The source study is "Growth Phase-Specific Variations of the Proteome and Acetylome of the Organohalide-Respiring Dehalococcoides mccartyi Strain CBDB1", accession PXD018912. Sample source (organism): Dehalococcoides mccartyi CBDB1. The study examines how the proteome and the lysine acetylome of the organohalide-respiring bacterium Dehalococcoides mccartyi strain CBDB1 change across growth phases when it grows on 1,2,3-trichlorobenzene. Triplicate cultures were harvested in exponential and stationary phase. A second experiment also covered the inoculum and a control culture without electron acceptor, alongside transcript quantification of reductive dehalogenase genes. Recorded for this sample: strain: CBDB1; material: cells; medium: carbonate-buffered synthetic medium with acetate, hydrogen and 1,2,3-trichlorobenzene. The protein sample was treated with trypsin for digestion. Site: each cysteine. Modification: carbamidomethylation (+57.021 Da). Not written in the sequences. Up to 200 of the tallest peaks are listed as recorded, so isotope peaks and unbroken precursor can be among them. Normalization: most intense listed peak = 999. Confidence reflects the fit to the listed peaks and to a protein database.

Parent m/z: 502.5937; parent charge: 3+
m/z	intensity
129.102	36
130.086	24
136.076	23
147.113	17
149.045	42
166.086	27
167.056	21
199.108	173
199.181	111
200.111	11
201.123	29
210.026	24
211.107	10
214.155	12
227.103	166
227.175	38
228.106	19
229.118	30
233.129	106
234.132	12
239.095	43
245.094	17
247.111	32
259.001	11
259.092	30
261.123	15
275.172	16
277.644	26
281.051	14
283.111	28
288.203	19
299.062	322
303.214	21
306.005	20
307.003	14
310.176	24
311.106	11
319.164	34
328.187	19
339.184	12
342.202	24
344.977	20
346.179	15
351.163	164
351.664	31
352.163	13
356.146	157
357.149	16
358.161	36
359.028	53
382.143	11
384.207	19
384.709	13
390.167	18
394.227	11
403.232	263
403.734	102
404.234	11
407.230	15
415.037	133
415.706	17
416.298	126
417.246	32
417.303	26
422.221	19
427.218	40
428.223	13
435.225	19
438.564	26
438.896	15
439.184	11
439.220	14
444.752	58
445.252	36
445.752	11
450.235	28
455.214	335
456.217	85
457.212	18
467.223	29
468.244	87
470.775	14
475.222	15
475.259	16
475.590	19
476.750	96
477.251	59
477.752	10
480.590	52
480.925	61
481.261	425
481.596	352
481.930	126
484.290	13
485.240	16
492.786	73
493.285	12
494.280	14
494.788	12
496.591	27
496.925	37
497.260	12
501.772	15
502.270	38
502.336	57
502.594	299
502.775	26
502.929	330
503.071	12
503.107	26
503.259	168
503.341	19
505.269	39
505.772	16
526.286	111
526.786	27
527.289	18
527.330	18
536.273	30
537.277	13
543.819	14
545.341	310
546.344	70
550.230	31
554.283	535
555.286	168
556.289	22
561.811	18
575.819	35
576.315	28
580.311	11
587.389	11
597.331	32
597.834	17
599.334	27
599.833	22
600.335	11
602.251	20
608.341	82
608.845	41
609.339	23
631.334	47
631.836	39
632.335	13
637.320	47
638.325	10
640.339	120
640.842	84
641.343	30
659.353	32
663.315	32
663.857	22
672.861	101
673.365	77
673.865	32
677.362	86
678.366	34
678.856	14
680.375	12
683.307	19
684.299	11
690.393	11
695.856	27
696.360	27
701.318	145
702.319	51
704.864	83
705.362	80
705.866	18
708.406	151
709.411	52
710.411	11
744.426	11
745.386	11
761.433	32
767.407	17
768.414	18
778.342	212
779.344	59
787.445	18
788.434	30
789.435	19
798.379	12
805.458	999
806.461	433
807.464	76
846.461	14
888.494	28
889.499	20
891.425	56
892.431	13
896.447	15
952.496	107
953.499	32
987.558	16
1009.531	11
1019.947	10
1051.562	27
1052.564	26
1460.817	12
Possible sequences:
1. PEEVVM[+15.9949]PYELRK [99%]
Modifications: oxidation on M6
Elemental formula: C67H108N16O21S
Precursor error: -0.2 ppm
Bonds covered: 11 of 11
Source protein: Uncharacterized protein (cbdbA59, A0A916KL87)
Protein positions: 2-13
Protein's organism: Dehalococcoides mccartyi
Precursor neutral mass: 1504.759 Da
Assigned peaks: 129.102 y1-18, 130.086 y1-17, 136.076 imm Y, 147.113 y1, 199.108 a2, 200.111 a2 13C, 201.123 int EV-28, 211.107 int EV-18, 227.103 b2, 228.106 b2 13C, 229.118 int EV, 233.129 int PY-28, 234.132 int PY-28 13C, 245.094 int M[+15.9949]P, 247.111 int VM[+15.9949], 259.092 int EE, 261.123 int PY, 303.214 y2, 310.176 int EVV-18, 328.187 int EVV, 346.179 int VVM[+15.9949], 356.146 b3, 357.149 b3 13C, 358.161 int EEV, 390.167 int PYE, 394.227 y6-18^2, 403.232 y6^2, 403.734 y6^2 13C, 404.234 y6^2 13C2, 416.298 y3, 417.303 y3 13C, 427.218 a4, 428.223 a4 13C, 444.752 y7-64^2, 445.252 y7-64^2 13C, 445.752 y7-64^2 13C2, 455.214 b4, 456.217 b4 13C, 475.222 int EVVM[+15.9949], 476.750 y7^2, 477.251 y7^2 13C, 477.752 y7^2 13C2, 481.261 precursor-64^3, 481.596 precursor-64^3 13C, 481.930 precursor-64^3 13C2, 496.591 precursor-18^3, 496.925 precursor-18^3 13C, 497.260 precursor-18^3 13C2, 502.594 precursor^3, 502.929 precursor^3 13C, 503.259 precursor^3 13C2, 526.286 y8^2, 526.786 y8^2 13C, 527.289 y8^2 13C2, 527.330 y4-18, 536.273 b5-18, 537.277 b5-18 13C, 543.819 y9-64^2, 545.341 y4, 546.344 y4 13C, 554.283 b5, 555.286 b5 13C, 556.289 b5 13C2, 575.819 y9^2, 576.315 y9^2 13C, 608.341 y10-64^2, 608.845 y10-64^2 13C, 631.334 y10-18^2, 631.836 y10-18^2 13C, 632.335 y10-18^2 13C2, 637.320 b6-64, 638.325 b6-64 13C, 640.339 y10^2, 640.842 y10^2 13C, 641.343 y10^2 13C2, 659.353 int PYELR, 672.861 y11-64^2, 673.365 y11-64^2 13C, 673.865 y11-64^2 13C2, 683.307 b6-18, 690.393 y5-18, 695.856 y11-18^2, 696.360 y11-18^2 13C, 701.318 b6, 702.319 b6 13C, 704.864 y11^2, 705.362 y11^2 13C, 705.866 y11^2 13C2, 708.406 y5, 709.411 y5 13C, 710.411 y5 13C2, 787.445 y6-18, 788.434 y6-17, 789.435 y6-17 13C, 798.379 b7, 805.458 y6, 806.461 y6 13C, 807.464 y6 13C2, 888.494 y7-64, 889.499 y7-64 13C, 952.496 y7, 953.499 y7 13C, 987.558 y8-64, 1051.562 y8, 1052.564 y8 13C